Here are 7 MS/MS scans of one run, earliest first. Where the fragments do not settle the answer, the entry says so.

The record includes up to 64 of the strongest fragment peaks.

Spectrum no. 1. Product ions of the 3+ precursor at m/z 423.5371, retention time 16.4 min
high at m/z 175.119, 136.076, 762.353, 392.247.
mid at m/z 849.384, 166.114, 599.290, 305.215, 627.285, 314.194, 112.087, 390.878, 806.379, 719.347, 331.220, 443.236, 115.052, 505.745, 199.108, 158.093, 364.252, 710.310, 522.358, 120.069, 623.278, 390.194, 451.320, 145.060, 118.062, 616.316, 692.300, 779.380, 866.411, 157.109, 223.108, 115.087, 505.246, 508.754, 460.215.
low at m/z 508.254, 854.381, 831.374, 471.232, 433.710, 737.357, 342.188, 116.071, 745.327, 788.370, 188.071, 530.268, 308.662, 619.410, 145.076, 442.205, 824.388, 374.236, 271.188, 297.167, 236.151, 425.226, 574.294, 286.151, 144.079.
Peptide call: (+304.21)-SYS(+79.97)SERR 90%; or (+304.21)-SYSS(+79.97)ERR 10%
The fragments leave the site open.
Calculated mass: 1267.5883 Da | Precursor error: +0.9 ppm | Cleavages seen: 3 of 6 | Taxon: Homo sapiens | Measured neutral mass: 1267.589 Da
Peaks accounted for (first sequence): y1 at 175.119, y2 at 331.220, y2++ at 166.114, b1 at 392.247, y1-H2O at 157.109, y1-NH3 at 158.093, y2-NH3 at 314.194, y3-NH3 at 443.236, y4-NH3 at 530.268, y5-H3PO4 at 616.316, y5-H3PO4++ at 308.662, y6-H3PO4 at 779.380, y6-H3PO4++ at 390.194, a1 at 364.252, prec-H3PO4+++ at 390.878, internal ER at 286.151, immonium R-NH3 at 112.087, immonium Y at 136.076, tag ion at 305.215

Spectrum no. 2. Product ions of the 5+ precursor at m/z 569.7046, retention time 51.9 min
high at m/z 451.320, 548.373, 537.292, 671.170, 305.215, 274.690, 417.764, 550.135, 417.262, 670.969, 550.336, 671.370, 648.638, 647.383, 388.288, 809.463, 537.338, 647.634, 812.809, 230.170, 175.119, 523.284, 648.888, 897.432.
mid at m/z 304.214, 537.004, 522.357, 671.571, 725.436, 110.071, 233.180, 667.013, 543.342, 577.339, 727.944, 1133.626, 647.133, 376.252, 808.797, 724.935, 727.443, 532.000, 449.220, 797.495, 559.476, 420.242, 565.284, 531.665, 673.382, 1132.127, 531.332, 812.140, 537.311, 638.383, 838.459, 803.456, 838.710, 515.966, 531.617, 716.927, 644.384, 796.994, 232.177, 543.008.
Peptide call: (+304.21)-ANGQENGHVK(+304.21)SNGDLS(+79.97)PK(+304.21) 50%; or (+304.21)-ANGQENGHVK(+304.21)S(+79.97)NGDLSPK(+304.21) 10%
The fragments leave the site open.
Measured neutral mass: 2843.487 Da
Peaks accounted for (first sequence): y1 at 451.320, y2 at 548.373, y2++ at 274.690, b1 at 376.252, immonium H at 110.071, tag ion at 305.215

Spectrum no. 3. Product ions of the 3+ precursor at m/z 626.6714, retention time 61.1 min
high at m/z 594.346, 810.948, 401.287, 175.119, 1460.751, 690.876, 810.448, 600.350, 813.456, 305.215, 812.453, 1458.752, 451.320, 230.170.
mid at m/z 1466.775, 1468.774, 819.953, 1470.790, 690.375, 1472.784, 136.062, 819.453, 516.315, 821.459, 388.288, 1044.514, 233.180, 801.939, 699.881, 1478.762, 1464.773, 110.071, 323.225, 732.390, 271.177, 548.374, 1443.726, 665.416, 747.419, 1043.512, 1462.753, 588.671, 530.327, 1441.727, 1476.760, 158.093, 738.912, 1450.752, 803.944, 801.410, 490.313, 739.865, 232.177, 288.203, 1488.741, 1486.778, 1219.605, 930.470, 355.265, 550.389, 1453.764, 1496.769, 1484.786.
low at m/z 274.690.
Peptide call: (+304.21)-K(+304.21)NQS(+79.97)SEDILR 98%
Calculated mass: 1876.9905 Da | Precursor error: +1.0 ppm | Cleavages seen: 6 of 9 | Taxon: Homo sapiens | Measured neutral mass: 1876.992 Da
Peaks accounted for: y1 at 175.119, y2 at 288.203, y3 at 401.287, y4 at 516.315, y6 at 732.390, b3++ at 490.313, y1-NH3 at 158.093, y2-NH3 at 271.177, y7-H3PO4 at 801.410, y9-H3PO4 at 1043.512, b7-H3PO4++ at 690.375, tag ion at 305.215

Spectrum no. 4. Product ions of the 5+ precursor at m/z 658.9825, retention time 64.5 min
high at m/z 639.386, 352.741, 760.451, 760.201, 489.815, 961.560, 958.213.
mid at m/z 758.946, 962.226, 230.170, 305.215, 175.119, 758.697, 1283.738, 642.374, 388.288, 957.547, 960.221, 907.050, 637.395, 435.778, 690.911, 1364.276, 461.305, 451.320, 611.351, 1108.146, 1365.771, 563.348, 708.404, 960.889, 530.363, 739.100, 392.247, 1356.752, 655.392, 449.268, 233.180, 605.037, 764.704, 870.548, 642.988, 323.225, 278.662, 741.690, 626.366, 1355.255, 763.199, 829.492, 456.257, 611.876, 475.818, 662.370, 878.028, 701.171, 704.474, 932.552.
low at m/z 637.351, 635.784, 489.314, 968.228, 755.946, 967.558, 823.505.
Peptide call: (+304.21)-SGPK(+304.21)PFSAPK(+304.21)PQTSPS(+79.97)PK(+304.21)R 98%
Calculated mass: 3289.8694 Da | Precursor error: +2.0 ppm | Cleavages seen: 9 of 18 | Taxon: Homo sapiens | Measured neutral mass: 3289.876 Da
Peaks accounted for: y1 at 175.119, y3 at 704.474, y3++ at 352.741, b1 at 392.247, b2 at 449.268, b4++ at 489.815, b6++ at 611.876, b7++ at 655.392, b8++ at 690.911, b10+++ at 637.395, y5-H3PO4 at 870.548, y5-H3PO4++ at 435.778, y9-H3PO4 at 1283.738, y9-H3PO4++ at 642.374, y11-H3PO4++ at 907.050, y15-H3PO4++ at 1108.146, y16-H2O++ at 1364.276, prec-H3PO4^5 at 639.386, internal PK(+304.21)PFSA at 932.552, tag ion at 305.215

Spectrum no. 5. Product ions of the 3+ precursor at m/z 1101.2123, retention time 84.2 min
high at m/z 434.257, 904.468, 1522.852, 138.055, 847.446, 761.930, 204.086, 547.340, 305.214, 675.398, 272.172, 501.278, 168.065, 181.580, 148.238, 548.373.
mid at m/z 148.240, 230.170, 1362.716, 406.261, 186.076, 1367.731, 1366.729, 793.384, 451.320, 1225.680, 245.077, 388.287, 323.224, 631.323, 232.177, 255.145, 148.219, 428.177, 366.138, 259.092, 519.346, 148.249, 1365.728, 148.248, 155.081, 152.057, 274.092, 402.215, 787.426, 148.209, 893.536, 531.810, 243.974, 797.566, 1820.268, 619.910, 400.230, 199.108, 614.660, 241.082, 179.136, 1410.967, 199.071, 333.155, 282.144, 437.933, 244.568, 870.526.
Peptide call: (+304.21)-ELQGDGPPSS(+79.97)PTNDPTVK(+304.21)YETQPR 55%; or (+304.21)-ELQGDGPPS(+79.97)SPTNDPTVK(+304.21)YETQPR 20%; or (+304.21)-ELQGDGPPSSPT(+79.97)NDPTVK(+304.21)YETQPR 15%
The fragments leave the site open.
Taxon: Homo sapiens | Measured neutral mass: 3300.615 Da
Peaks accounted for (first sequence): y2 at 272.172, y3 at 400.230, y4 at 501.278, y6 at 793.384, y7 at 1225.680, y10 at 1522.852, y10++ at 761.930, b1 at 434.257, b2 at 547.340, b3 at 675.398, b5 at 847.446, b6 at 904.468, y2-NH3 at 255.145, a1 at 406.261, a2 at 519.346, internal PPS at 282.144, internal PTND at 428.177, internal PTVK(+304.21)Y at 893.536, tag ion at 305.214

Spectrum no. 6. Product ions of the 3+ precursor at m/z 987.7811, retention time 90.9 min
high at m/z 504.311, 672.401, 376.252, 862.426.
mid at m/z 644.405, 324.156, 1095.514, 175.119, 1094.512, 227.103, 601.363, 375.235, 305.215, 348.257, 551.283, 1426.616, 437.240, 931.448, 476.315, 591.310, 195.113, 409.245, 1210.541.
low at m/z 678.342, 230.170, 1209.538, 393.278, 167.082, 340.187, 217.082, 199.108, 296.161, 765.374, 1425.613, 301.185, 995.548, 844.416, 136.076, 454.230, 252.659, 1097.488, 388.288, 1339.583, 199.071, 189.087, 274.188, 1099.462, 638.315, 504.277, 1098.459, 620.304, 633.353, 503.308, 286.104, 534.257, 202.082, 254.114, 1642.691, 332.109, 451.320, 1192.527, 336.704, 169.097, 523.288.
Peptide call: (+304.21)-AQPAPPELNSESEDYS(+79.97)PSSSETVR 99%
Calculated mass: 2960.3249 Da | Precursor error: -1.2 ppm | Cleavages seen: 13 of 23 | Taxon: Homo sapiens | Measured neutral mass: 2960.321 Da
Peaks accounted for: y1 at 175.119, y2 at 274.188, y3 at 375.235, y4 at 504.277, y5 at 591.310, y5++ at 296.161, y6 at 678.342, y7 at 765.374, y8 at 862.426, b1 at 376.252, b2 at 504.311, b3 at 601.363, b4 at 672.401, b7 at 995.548, y8-H2O at 844.416, y9-H3PO4 at 931.448, y10-H3PO4 at 1094.512, y11-H3PO4 at 1209.538, y13-H3PO4 at 1425.613, a1 at 348.257, a2 at 476.315, a4 at 644.405, internal PA at 169.097, internal SE-CO at 189.087, internal PP at 195.113, internal SE-H2O at 199.071, internal PE-CO at 199.108, internal NS at 202.082, internal SE at 217.082, internal PE at 227.103, internal PPE at 324.156, internal SED at 332.109, internal PEL at 340.187, internal PPEL at 437.240, internal PELN at 454.230, internal PPELN at 551.283, internal PPELNS at 638.315, immonium Y at 136.076, tag ion at 305.215, y10-H3PO4 13C at 1095.514, y11-H3PO4 13C at 1210.541

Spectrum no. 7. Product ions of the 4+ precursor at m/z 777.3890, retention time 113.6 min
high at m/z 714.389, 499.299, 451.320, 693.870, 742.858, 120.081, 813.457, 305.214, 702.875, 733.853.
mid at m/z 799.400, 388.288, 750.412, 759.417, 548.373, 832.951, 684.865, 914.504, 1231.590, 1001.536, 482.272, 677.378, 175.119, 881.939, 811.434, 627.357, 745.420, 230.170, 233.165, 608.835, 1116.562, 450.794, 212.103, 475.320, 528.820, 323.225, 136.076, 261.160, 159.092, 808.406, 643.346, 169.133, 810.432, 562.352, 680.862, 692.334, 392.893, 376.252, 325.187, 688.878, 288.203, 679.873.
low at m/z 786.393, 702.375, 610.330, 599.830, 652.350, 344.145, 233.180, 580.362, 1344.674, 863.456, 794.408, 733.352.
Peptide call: (+304.21)-K(+304.21)YSS(+79.97)C(+57.02)STIFLDDSTVSQPNLR 50%; or (+304.21)-K(+304.21)YS(+79.97)SC(+57.02)STIFLDDSTVSQPNLR 45%
The fragments leave the site open.
Taxon: Homo sapiens | Measured neutral mass: 3105.527 Da
Peaks accounted for (first sequence): y1 at 175.119, y2 at 288.203, y4 at 499.299, y5 at 627.357, y6 at 714.389, y7 at 813.457, y8 at 914.504, y9 at 1001.536, y10 at 1116.562, y11 at 1231.590, y12 at 1344.674, b2++ at 450.794, b8++ at 808.406, b9++ at 881.939, y4-NH3 at 482.272, y5-NH3 at 610.330, y14-NH3++ at 794.408, b4-H3PO4++ at 528.820, b5-H3PO4++ at 608.835, b6-H3PO4++ at 652.350, b6-H2O++ at 692.334, b7-H3PO4++ at 702.875, b7-H2O++ at 742.858, b8-H3PO4++ at 759.417, b8-H2O++ at 799.400, b9-H3PO4++ at 832.951, internal PN at 212.103, internal IF-CO at 233.165, internal IF at 261.160, internal PNL at 325.187, internal LDD at 344.145, immonium F at 120.081, immonium Y at 136.076, tag ion at 305.214

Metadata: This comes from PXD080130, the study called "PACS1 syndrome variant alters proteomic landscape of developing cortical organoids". Sample species: Homo sapiens. Conditions of this sample: material: cortical organoids. Proteolytic enzyme: trypsin. For these measurements the instrument was Orbitrap Fusion Lumos and fragmentation was done by HCD.